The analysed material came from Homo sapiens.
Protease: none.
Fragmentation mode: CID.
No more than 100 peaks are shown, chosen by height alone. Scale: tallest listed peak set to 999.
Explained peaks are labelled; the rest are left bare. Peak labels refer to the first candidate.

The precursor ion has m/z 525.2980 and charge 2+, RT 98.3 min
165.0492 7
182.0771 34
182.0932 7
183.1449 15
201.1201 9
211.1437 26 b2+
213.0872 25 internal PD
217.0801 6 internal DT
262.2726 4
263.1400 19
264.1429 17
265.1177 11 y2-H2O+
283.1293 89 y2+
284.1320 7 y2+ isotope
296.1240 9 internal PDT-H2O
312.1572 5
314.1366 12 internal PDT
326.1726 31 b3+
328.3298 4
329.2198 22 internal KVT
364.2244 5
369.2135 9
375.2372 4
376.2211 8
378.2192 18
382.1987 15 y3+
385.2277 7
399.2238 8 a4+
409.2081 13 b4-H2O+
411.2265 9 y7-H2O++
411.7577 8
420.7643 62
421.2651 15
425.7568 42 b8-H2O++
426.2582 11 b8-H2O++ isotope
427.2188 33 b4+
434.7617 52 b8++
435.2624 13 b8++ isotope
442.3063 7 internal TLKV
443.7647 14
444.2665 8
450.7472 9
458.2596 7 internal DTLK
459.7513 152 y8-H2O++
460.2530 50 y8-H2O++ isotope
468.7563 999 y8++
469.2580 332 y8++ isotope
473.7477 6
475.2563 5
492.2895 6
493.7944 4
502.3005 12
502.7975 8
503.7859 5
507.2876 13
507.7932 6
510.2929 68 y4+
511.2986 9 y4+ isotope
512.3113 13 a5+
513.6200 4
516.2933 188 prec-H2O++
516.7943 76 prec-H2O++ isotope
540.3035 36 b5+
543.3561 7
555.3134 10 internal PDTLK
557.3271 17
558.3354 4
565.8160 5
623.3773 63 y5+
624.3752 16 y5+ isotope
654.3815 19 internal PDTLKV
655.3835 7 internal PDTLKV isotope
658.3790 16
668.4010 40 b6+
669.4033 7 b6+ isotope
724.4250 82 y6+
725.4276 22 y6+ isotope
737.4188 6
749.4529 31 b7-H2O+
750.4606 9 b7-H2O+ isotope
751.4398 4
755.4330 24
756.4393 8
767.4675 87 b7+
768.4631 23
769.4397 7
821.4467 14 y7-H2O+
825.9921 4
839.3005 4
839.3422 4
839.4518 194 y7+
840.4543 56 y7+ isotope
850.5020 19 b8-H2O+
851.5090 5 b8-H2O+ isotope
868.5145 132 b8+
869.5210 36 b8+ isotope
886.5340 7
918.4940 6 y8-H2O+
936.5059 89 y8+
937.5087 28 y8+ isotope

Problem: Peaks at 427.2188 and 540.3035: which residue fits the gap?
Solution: They sit 113.0847 apart, and that matches leucine or isoleucine (L/I) (residue mass 113.0841).

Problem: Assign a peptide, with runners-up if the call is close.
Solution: LPDTLKVTY
How sure: 99%

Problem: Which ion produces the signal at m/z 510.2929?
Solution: mz=510.2929; ion=y4+; description=the last 4 residues (KVTY), charge 1+

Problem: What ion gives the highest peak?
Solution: The ion at m/z 468.7563 is y8++, corresponding to the last 8 residues (PDTLKVTY), charge 2+.

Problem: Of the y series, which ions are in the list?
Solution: y2, y3, y4, y5, y6, y7 and y8.

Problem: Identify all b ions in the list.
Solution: b2, b3, b4, b5, b6, b7 and b8.